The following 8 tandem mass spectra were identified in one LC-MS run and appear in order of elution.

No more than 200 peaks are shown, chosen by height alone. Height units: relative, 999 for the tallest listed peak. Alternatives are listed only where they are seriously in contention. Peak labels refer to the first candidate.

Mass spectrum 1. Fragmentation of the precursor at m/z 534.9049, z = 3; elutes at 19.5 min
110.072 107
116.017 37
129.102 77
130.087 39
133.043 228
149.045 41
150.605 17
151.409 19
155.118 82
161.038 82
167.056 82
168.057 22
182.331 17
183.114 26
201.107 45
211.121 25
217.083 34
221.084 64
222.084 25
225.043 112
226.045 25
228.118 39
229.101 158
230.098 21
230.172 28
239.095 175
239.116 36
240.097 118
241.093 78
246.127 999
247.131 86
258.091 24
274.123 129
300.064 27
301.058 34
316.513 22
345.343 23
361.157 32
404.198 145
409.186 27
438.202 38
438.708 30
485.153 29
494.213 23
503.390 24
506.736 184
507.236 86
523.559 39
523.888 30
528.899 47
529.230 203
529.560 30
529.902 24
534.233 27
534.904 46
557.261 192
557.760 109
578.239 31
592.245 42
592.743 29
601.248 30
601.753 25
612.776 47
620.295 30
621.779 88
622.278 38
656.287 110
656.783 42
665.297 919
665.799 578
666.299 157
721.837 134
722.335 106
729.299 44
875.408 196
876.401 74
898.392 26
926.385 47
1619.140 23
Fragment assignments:
| m/z | ion |
|---|---|
| 110.072 | imm(H) |
| 129.102 | y1-H2O |
| 130.087 | y1-NH3 |
| 133.043 | a1 |
| 211.121 | int(TH-CO) |
| 217.083 | int(SE) |
| 230.098 | int(PC[+57.0215]-CO) |
| 239.116 | int(TH) |
| 246.127 | a2 |
| 247.131 | a2 isotope |
| 258.091 | int(PC[+57.0215]) |
| 274.123 | b2 |
| 361.157 | b3 |
| 404.198 | y3 |
| 438.202 | y7²⁺ |
| 438.708 | y7²⁺ isotope |
| 506.736 | y8²⁺ |
| 507.236 | y8²⁺ isotope |
| 528.899 | p-H2O³⁺ |
| 529.230 | p-NH3³⁺ |
| 529.560 | p-NH3³⁺ isotope |
| 534.904 | p³⁺ |
| 557.261 | y9²⁺ |
| 557.760 | y9²⁺ isotope |
| 612.776 | y10-H2O²⁺ |
| 621.779 | y10²⁺ |
| 622.278 | y10²⁺ isotope |
| 656.287 | y11-H2O²⁺ |
| 656.783 | y11-H2O²⁺ isotope |
| 665.297 | y11²⁺ |
| 665.799 | y11²⁺ isotope |
| 666.299 | y11²⁺ 2nd isotope |
| 721.837 | y12²⁺ |
| 722.335 | y12²⁺ isotope |
| 875.408 | y7 |
Suggested sequence: C[+57.0215]LSETHGEREPC[+57.0215]K 99%

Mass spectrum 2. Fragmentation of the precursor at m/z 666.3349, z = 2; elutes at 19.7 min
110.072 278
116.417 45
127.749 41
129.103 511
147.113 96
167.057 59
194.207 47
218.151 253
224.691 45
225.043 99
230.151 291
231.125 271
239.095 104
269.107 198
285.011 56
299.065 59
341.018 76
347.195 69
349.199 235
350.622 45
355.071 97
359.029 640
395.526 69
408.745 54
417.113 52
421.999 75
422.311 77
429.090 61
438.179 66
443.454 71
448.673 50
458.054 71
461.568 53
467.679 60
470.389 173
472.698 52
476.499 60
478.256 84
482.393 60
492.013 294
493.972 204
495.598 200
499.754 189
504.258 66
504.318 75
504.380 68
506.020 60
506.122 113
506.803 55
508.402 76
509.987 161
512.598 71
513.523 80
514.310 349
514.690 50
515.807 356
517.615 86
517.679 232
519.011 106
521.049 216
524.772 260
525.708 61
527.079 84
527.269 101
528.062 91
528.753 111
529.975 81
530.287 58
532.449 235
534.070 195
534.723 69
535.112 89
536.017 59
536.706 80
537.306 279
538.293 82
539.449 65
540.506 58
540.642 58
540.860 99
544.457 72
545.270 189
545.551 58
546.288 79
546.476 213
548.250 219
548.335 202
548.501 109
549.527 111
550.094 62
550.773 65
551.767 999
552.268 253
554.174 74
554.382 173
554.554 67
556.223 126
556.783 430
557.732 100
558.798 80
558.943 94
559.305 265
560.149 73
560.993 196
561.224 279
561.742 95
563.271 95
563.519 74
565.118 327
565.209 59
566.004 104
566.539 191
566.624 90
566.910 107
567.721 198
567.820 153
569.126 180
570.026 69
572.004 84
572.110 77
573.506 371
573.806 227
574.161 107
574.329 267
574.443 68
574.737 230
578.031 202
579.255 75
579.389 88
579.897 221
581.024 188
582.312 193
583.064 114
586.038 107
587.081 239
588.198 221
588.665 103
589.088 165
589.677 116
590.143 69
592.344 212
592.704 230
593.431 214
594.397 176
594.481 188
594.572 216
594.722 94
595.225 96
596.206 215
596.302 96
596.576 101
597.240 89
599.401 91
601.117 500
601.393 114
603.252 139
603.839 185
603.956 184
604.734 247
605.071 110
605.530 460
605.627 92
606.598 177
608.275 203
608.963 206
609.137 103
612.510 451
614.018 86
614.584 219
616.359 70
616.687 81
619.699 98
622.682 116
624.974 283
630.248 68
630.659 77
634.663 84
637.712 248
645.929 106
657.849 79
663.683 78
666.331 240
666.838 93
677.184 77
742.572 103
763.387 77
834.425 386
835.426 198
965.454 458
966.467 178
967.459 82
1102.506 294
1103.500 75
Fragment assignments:
| m/z | ion |
|---|---|
| 110.072 | imm(H) |
| 129.103 | y1-H2O |
| 147.113 | y1 |
| 218.151 | y2 |
| 230.151 | b2 |
| 347.195 | y3 |
| 349.199 | b3-H2O |
| 551.767 | y10²⁺ |
| 552.268 | y10²⁺ isotope |
| 563.271 | y5 |
| 763.387 | y7 |
| 834.425 | y8 |
| 835.426 | y8 isotope |
| 965.454 | y9 |
Suggested sequence: TKHMATVSEEAK 90%

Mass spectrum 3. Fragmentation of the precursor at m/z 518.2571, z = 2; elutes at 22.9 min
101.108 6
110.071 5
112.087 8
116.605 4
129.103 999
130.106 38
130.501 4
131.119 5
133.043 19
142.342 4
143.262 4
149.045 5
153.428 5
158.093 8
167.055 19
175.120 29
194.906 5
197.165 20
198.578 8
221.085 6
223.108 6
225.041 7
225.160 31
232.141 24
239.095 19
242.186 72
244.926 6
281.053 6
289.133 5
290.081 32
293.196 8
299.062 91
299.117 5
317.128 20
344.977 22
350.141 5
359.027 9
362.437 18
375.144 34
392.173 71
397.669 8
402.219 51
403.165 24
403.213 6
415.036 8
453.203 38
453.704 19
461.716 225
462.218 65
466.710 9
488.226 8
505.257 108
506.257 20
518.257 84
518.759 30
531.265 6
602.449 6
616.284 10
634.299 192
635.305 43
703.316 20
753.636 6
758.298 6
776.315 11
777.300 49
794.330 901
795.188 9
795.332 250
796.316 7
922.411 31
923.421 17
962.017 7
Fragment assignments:
| m/z | ion |
|---|---|
| 101.108 | imm(K) |
| 112.087 | imm(R-NH3) |
| 133.043 | imm(C(cam)) |
| 158.093 | y1-NH3 |
| 175.120 | y1 |
| 225.160 | b2-NH3 |
| 232.141 | y2 |
| 242.186 | b2 |
| 289.133 | int(KC[+57.0215]) |
| 290.081 | int(C[+57.0215]E) |
| 375.144 | y3-NH3 |
| 392.173 | y3 |
| 397.669 | y6²⁺ |
| 402.219 | b3 |
| 403.165 | int(C[+57.0215]EL) |
| 453.203 | y7-NH3²⁺ |
| 453.704 | y7-NH3²⁺ isotope |
| 461.716 | y7²⁺ |
| 462.218 | y7²⁺ isotope |
| 488.226 | y4-NH3 |
| 505.257 | y4 |
| 506.257 | y4 isotope |
| 518.257 | p²⁺ |
| 518.759 | p²⁺ isotope |
| 531.265 | b4 |
| 616.284 | y5-H2O |
| 634.299 | y5 |
| 635.305 | y5 isotope |
| 776.315 | y6-H2O |
| 777.300 | y6-NH3 |
| 794.330 | y6 |
| 795.332 | y6 isotope |
Suggested sequence: LKC[+57.0215]ELC[+57.0215]GR 99%

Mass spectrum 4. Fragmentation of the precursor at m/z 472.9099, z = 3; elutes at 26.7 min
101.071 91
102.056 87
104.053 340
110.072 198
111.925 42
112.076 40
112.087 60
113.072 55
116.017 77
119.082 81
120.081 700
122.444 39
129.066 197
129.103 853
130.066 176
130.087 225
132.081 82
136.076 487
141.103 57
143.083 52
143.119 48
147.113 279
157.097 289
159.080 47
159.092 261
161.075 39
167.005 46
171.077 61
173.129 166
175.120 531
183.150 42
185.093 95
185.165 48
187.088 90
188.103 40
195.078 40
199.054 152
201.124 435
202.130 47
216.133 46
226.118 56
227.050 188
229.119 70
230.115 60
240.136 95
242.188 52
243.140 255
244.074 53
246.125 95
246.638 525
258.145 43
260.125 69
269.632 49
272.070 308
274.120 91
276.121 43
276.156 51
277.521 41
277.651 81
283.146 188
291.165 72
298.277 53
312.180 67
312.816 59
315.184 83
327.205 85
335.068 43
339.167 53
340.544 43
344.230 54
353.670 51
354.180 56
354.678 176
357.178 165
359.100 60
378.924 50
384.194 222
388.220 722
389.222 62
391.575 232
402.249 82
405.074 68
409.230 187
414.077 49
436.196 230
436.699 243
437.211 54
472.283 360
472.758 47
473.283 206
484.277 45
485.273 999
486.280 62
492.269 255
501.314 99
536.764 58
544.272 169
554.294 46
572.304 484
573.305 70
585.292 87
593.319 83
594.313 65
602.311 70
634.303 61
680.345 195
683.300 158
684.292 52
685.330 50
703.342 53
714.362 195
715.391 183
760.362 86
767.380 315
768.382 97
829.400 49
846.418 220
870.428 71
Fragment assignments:
| m/z | ion |
|---|---|
| 101.071 | imm(Q) |
| 102.056 | imm(E) |
| 104.053 | imm(M) |
| 129.103 | y1-H2O |
| 130.087 | y1-NH3 |
| 147.113 | y1 |
| 216.133 | y2-H2O |
| 230.115 | b2 |
| 243.140 | y5²⁺ |
| 277.651 | y6-H2O²⁺ |
| 291.165 | y3 |
| 339.167 | int(SPPG) |
| 357.178 | int(GELG) |
| 388.220 | y4 |
| 389.222 | y4 isotope |
| 485.273 | y5 |
| 486.280 | y5 isotope |
| 544.272 | b5 |
| 554.294 | y6-H2O |
| 572.304 | y6 |
| 573.305 | y6 isotope |
| 594.313 | y12²⁺ |
| 685.330 | y7-H2O |
| 703.342 | y7 |
| 760.362 | y8 |
Suggested sequence: TQKGELGMSPPGSK 99%

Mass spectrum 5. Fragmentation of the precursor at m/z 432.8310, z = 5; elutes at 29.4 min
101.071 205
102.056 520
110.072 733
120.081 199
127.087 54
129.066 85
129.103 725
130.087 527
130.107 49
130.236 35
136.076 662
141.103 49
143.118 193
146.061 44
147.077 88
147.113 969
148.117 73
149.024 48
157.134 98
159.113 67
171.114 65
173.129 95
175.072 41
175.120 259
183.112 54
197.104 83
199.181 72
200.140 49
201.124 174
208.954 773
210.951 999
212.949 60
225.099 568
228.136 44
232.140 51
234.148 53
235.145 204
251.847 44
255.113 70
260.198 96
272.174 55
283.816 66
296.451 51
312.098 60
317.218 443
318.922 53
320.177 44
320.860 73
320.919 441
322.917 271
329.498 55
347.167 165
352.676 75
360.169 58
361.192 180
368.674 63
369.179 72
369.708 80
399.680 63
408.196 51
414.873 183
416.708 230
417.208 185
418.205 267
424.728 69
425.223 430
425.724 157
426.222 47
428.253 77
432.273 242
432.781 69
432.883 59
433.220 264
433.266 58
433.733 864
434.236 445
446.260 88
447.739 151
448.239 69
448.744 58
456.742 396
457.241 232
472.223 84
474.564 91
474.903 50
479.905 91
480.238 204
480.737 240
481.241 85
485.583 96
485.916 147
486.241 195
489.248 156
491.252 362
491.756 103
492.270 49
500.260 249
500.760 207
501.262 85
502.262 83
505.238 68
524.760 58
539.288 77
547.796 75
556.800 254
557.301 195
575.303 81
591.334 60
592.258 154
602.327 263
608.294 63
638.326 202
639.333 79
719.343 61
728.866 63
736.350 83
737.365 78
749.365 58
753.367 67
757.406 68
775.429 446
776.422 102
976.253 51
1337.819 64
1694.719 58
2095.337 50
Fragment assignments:
| m/z | ion |
|---|---|
| 101.071 | imm(Q) |
| 102.056 | imm(E) |
| 110.072 | imm(H) |
| 129.103 | y1-H2O |
| 130.087 | y1-NH3 |
| 130.107 | y1-H2O isotope |
| 147.113 | y1 |
| 148.117 | y1 isotope |
| 159.113 | y3²⁺ |
| 200.140 | a2 |
| 228.136 | b2 |
| 260.198 | y2 |
| 283.816 | b7³⁺ |
| 317.218 | y3 |
| 352.676 | b6-NH3²⁺ |
| 361.192 | b6²⁺ |
| 416.708 | b7-NH3²⁺ |
| 417.208 | b7-NH3²⁺ isotope |
| 425.223 | b7²⁺ |
| 425.724 | b7²⁺ isotope |
| 426.222 | b7²⁺ 2nd isotope |
| 428.253 | y4-H2O |
| 446.260 | y4 |
| 447.739 | y8-H2O²⁺ |
| 448.239 | y8-H2O²⁺ isotope |
| 448.744 | y8-H2O²⁺ 2nd isotope |
| 456.742 | y8²⁺ |
| 457.241 | y8²⁺ isotope |
| 480.238 | b8-H2O²⁺ |
| 480.737 | b8-NH3²⁺ |
| 481.241 | b8-NH3²⁺ isotope |
| 489.248 | b8²⁺ |
| 491.252 | y9-H2O²⁺ |
| 491.756 | y9-H2O²⁺ isotope |
| 500.260 | y9²⁺ |
| 500.760 | y9²⁺ isotope |
| 501.262 | y9²⁺ 2nd isotope |
| 524.760 | b9²⁺ |
| 547.796 | y10-H2O²⁺ |
| 556.800 | y10²⁺ |
| 557.301 | y10²⁺ isotope |
| 575.303 | y5 |
| 757.406 | y7-H2O |
| 775.429 | y7 |
Suggested sequence: INKHNNQQALSHSIEEGLK 99%

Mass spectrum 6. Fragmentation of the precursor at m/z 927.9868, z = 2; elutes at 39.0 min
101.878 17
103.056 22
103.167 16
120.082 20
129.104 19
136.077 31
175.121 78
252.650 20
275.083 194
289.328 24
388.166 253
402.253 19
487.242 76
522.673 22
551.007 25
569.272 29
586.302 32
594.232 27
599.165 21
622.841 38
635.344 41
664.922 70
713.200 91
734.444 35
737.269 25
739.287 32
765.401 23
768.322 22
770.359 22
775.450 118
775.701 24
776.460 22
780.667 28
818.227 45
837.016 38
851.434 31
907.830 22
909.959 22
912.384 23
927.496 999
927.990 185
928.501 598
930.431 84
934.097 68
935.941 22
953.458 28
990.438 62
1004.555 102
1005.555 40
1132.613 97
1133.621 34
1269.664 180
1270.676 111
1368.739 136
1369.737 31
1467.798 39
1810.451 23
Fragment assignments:
| m/z | ion |
|---|---|
| 136.077 | imm(Y) |
| 175.121 | y1 |
| 275.083 | b2 |
| 388.166 | b3 |
| 402.253 | y3 |
| 487.242 | b4 |
| 569.272 | b5-NH3 |
| 586.302 | b5 |
| 635.344 | y10²⁺ |
| 775.450 | y6 |
| 776.460 | y6 isotope |
| 851.434 | b7 |
| 927.990 | p²⁺ |
| 1004.555 | y8 |
| 1005.555 | y8 isotope |
| 1132.613 | y9 |
| 1133.621 | y9 isotope |
| 1269.664 | y10 |
| 1270.676 | y10 isotope |
| 1368.739 | y11 |
| 1369.737 | y11 isotope |
| 1467.798 | y12 |
Suggested sequence: C[+57.0215]NIVVHQTQPLYNIR 99%

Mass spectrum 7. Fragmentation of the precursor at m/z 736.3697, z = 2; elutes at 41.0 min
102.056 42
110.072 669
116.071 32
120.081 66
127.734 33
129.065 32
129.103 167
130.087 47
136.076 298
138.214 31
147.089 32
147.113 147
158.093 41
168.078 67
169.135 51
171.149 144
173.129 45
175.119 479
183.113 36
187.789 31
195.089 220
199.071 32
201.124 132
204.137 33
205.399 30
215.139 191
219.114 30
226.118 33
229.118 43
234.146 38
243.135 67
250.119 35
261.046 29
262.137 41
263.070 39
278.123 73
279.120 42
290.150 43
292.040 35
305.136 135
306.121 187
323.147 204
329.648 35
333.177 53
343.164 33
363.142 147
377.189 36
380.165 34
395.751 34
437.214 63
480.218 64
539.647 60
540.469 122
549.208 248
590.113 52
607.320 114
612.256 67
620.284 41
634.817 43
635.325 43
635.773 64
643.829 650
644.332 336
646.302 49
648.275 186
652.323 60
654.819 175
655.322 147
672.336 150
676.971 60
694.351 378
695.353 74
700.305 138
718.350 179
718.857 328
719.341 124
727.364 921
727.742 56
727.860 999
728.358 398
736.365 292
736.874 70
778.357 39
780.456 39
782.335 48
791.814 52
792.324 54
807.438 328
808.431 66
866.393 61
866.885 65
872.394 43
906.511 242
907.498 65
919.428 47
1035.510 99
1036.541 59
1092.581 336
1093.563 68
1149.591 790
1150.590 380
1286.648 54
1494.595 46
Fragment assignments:
| m/z | ion |
|---|---|
| 102.056 | imm(E) |
| 110.072 | imm(H) |
| 120.081 | imm(F) |
| 158.093 | a2 |
| 168.078 | b2-H2O |
| 173.129 | int(IS-CO) |
| 175.119 | y1 |
| 183.113 | int(IS-H2O) |
| 195.089 | int(GH) |
| 201.124 | int(IS) |
| 229.118 | int(EV) |
| 290.150 | y2 |
| 305.136 | b3-H2O |
| 306.121 | b3-NH3 |
| 323.147 | b3 |
| 343.164 | int(GGEV) |
| 363.142 | b4-NH3 |
| 380.165 | b4 |
| 437.214 | y3 |
| 549.208 | b6-NH3 |
| 607.320 | y5 |
| 634.817 | y12-H2O²⁺ |
| 635.325 | y12-H2O²⁺ isotope |
| 643.829 | y12²⁺ |
| 644.332 | y12²⁺ isotope |
| 648.275 | b7-NH3 |
| 672.336 | y13²⁺ |
| 694.351 | y6 |
| 695.353 | y6 isotope |
| 727.364 | p-H2O²⁺ |
| 727.860 | p-NH3²⁺ |
| 728.358 | p-NH3²⁺ isotope |
| 736.365 | p²⁺ |
| 736.874 | p²⁺ isotope |
| 807.438 | y7 |
| 906.511 | y8 |
| 919.428 | b10-NH3 |
| 1092.581 | y10 |
| 1149.591 | y11 |
| 1150.590 | y11 isotope |
| 1286.648 | y12 |
Suggested sequence: QGHGGEVISAVFDR 99%

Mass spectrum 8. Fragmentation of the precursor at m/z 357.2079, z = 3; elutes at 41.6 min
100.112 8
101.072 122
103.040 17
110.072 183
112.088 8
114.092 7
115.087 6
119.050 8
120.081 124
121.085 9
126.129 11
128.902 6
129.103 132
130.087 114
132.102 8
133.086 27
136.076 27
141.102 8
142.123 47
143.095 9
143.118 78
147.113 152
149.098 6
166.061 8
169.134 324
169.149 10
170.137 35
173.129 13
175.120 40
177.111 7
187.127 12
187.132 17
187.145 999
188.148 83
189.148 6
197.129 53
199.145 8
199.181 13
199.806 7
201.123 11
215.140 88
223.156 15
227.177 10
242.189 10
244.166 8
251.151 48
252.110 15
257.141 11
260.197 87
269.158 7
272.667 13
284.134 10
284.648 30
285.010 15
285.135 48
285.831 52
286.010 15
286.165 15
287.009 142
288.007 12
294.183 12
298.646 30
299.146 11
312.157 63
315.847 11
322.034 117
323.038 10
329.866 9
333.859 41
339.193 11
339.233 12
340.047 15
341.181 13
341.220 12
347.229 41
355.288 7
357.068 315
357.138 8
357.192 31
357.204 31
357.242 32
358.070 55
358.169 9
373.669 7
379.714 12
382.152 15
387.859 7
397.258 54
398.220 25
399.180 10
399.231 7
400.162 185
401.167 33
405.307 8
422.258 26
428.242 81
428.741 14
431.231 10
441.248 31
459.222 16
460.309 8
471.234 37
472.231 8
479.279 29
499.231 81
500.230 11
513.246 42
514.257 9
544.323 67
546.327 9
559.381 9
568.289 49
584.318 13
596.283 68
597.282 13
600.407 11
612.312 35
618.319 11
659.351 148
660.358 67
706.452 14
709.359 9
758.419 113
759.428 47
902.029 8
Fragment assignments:
| m/z | ion |
|---|---|
| 110.072 | imm(H) |
| 120.081 | imm(F) |
| 121.085 | imm(F) isotope |
| 129.103 | y1-H2O |
| 130.087 | y1-NH3 |
| 147.113 | y1 |
| 187.145 | a2 |
| 188.148 | a2 isotope |
| 197.129 | b2-H2O |
| 215.140 | b2 |
| 223.156 | int(HI-CO) |
| 242.189 | y2-H2O |
| 251.151 | int(HI) |
| 257.141 | int(FH-CO) |
| 260.197 | y2 |
| 272.667 | y4²⁺ |
| 285.135 | int(FH) |
| 285.831 | y7³⁺ |
| 286.165 | y7³⁺ isotope |
| 294.183 | b3-H2O |
| 312.157 | int(PVD) |
| 357.204 | p³⁺ |
| 379.714 | y6²⁺ |
| 397.258 | y3 |
| 398.220 | int(FHI) |
| 400.162 | int(DFH) |
| 401.167 | int(DFH) isotope |
| 428.242 | y7²⁺ |
| 428.741 | y7²⁺ isotope |
| 459.222 | int(PVDF) |
| 499.231 | int(VDFH) |
| 500.230 | int(VDFH) isotope |
| 513.246 | int(DFHI) |
| 544.323 | y4 |
| 596.283 | int(PVDFH) |
| 597.282 | int(PVDFH) isotope |
| 659.351 | y5 |
| 660.358 | y5 isotope |
| 758.419 | y6 |
| 759.428 | y6 isotope |
Suggested sequence: TLPVDFHIK 99%

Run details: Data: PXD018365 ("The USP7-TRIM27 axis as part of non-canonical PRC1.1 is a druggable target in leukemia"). The sample material stems from Homo sapiens. The study examines how the deubiquitinase USP7 and TRIM27 contribute to the non-canonical PRC1.1 Polycomb complex in leukemia cells. GFP-tagged Polycomb subunits or USP7 were pulled down from K562 nuclear extracts, and interactors were quantified label-free. Pull-downs compared USP7 inhibitor (P22077) treatment with DMSO vehicle. GFP-Trap pull-downs from K562 nuclear extracts; short NuPAGE run, single-slice in-gel trypsin digestion; nano-LC C18 (50 cm) 90 min gradient on Q Exactive Plus, data-dependent top-10 HCD; MaxQuant LFQ/iBAQ. Experimental condition: strain: K562; genotype: expressing GFP-RING1B; treatment: vehicle (DMSO); extract: GFP-Trap pull-down. Protein digestion was performed with trypsin. Fragmentation mode: HCD.